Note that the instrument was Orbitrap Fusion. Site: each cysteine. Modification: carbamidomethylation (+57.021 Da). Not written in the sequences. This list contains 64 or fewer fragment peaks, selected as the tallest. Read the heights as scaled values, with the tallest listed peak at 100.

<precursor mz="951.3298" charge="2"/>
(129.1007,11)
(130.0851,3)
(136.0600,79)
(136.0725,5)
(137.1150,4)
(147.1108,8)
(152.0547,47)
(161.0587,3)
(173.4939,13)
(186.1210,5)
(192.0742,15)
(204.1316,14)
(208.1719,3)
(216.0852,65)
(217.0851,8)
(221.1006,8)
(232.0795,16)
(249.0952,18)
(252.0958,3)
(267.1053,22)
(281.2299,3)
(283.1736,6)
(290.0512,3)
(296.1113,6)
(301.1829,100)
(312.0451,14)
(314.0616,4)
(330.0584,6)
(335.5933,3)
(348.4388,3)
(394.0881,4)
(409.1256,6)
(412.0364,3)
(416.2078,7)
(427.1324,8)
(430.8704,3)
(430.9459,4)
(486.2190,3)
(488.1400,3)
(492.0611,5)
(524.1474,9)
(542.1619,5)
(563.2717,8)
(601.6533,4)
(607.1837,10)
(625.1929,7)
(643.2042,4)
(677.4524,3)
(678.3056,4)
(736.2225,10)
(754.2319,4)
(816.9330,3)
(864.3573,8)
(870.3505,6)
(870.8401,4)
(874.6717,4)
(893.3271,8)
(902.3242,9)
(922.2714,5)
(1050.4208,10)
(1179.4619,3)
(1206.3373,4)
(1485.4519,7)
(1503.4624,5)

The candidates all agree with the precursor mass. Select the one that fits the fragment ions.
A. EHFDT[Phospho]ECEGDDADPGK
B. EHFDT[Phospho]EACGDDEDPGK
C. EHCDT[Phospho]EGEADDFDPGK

C fits best. For the b and y ions, the match counts are 5 for A, 5 for B and 12 for C.

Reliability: 0.99
Ions assigned: y1-H2O at 129.1007, y1-NH3 at 130.0851, y1 at 147.1108, y2-H2O at 186.1210, y2 at 204.1316, b2-H2O at 249.0952, b2 at 267.1053, y3-H2O at 283.1736, y3 at 301.1829, b3-H2O at 409.1256, y4 at 416.2078, b3 at 427.1324, b4-H2O at 524.1474, b4 at 542.1619, y5 at 563.2717, b5-H3PO4 at 625.1929, y6 at 678.3056, b6-H3PO4 at 754.2319, y8 at 864.3573, prec-H3PO4++ at 902.3242, y10 at 1050.4208, y11 at 1179.4619, b13-H3PO4 at 1503.4624